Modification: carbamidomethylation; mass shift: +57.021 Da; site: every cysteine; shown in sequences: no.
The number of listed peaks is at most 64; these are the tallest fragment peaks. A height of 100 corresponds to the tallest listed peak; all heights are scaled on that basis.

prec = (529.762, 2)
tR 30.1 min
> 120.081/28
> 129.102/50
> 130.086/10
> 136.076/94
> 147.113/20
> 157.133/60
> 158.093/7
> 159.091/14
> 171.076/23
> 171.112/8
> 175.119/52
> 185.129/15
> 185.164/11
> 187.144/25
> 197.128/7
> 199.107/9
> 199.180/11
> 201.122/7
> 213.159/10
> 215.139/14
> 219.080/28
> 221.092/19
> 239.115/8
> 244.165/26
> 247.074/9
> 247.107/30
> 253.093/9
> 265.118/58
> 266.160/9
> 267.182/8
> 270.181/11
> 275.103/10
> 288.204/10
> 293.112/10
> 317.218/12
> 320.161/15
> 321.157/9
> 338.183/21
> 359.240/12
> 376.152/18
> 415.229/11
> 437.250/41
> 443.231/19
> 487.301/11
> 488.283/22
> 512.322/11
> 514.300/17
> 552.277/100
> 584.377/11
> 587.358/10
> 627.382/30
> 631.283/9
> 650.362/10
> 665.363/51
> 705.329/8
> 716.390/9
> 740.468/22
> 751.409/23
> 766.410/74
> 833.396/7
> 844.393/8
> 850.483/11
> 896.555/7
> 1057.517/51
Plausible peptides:
- EYTLDVYR (99%)
Modified residues: none
Theoretical neutral mass: 1057.5080 Da
Intensity explained: 39%
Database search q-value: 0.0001
Protein: Tyrosine--tRNA ligase, cytoplasmic (YARS1, P54577)
Protein positions: 128-135
Neutral mass: 1057.509 Da
Order not shown by the fragments: E1-Y2
Marked peaks:
> 120.081/28 (none)
> 129.102/50 (none)
> 130.086/10 (none)
> 136.076/94 (imm(Y))
> 147.113/20 (none)
> 157.133/60 (none)
> 158.093/7 (y1-NH3)
> 159.091/14 (none)
> 171.076/23 (none)
> 171.112/8 (none)
> 175.119/52 (y1)
> 185.129/15 (none)
> 185.164/11 (none)
> 187.144/25 (none)
> 197.128/7 (none)
> 199.107/9 (none)
> 199.180/11 (none)
> 201.122/7 (none)
> 213.159/10 (none)
> 215.139/14 (none)
> 219.080/28 (none)
> 221.092/19 (none)
> 239.115/8 (none)
> 244.165/26 (none)
> 247.074/9 (none)
> 247.107/30 (none)
> 253.093/9 (none)
> 265.118/58 (a2)
> 266.160/9 (none)
> 267.182/8 (none)
> 270.181/11 (none)
> 275.103/10 (b2-H2O)
> 288.204/10 (none)
> 293.112/10 (b2)
> 317.218/12 (none)
> 320.161/15 (none)
> 321.157/9 (y2-NH3)
> 338.183/21 (y2)
> 359.240/12 (none)
> 376.152/18 (b3-H2O)
> 415.229/11 (none)
> 437.250/41 (y3)
> 443.231/19 (none)
> 487.301/11 (none)
> 488.283/22 (none)
> 512.322/11 (none)
> 514.300/17 (none)
> 552.277/100 (y4)
> 584.377/11 (none)
> 587.358/10 (none)
> 627.382/30 (none)
> 631.283/9 (none)
> 650.362/10 (none)
> 665.363/51 (y5)
> 705.329/8 (none)
> 716.390/9 (none)
> 740.468/22 (none)
> 751.409/23 (none)
> 766.410/74 (y6)
> 833.396/7 (none)
> 844.393/8 (none)
> 850.483/11 (none)
> 896.555/7 (none)
> 1057.517/51 (none)
Likely interfering peptide: TPALVNAAVTYSKPR, charge 3, m/z 529.97; its peaks: 199.107 is b2; 487.301 is y4; 650.362 is y5; 751.409 is y6; 850.483 is y7

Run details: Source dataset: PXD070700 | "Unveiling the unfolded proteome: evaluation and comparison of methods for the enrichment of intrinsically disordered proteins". Taxonomy: Homo sapiens. The digest was prepared with trypsin. Fragmentation: HCD; instrument: Orbitrap Exploris 240.